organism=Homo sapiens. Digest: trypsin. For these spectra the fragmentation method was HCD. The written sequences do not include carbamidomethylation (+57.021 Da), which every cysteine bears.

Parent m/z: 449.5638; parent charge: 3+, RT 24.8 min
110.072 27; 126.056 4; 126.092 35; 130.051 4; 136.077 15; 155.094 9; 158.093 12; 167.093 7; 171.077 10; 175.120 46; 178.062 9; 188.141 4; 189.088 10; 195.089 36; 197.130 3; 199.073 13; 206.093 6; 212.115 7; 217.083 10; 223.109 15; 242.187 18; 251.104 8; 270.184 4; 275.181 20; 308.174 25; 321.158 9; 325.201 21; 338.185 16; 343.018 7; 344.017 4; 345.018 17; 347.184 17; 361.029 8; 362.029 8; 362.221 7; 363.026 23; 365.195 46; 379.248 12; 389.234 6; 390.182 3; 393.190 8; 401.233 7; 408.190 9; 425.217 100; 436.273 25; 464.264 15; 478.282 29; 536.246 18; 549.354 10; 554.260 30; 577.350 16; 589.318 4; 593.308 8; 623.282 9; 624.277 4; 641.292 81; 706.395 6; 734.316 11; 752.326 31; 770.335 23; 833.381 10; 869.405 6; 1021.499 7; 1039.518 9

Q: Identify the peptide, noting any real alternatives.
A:
#1 [+42.0106]-IGHKVESESYR - 0.90
#2 IGHK[+42.0106]VESESYR - 0.05

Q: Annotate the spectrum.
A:
| m/z | ion |
|---|---|
| 425.217 | y3 |
| 641.292 | y5 |
| 175.120 | y1 |
| 195.089 | int GH |
| 752.326 | y6-H2O |
| 554.260 | y4 |
| 478.282 | b4 |
| 110.072 | immonium H |
| 770.335 | y6 |
| 536.246 | y4-H2O |
| 338.185 | y2 |
| 577.350 | b5 |
| 223.109 | int SY-CO |
| 136.077 | immonium Y |
| 199.073 | int ES-H2O |
| 158.093 | y1-NH3 |
| 217.083 | int ES |
| 189.088 | int ES-CO |
| 549.354 | a5 |
| 408.190 | y3-NH3 |
| 623.282 | y5-H2O |
| 321.158 | y2-NH3 |
| 251.104 | int SY |
| 167.093 | int GH-CO |
| 869.405 | y7 |
| 706.395 | b6 |

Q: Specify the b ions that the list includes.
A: b4, b5 and b6.

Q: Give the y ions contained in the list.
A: y1, y2, y3, y4, y5, y6 and y7.

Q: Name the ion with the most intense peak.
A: m/z 425.217, ion y3, the last 3 residues (SYR), charge 1+.

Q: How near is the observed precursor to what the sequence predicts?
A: Using the theoretical m/z of 449.5615, one obtains an error of +5.1 ppm.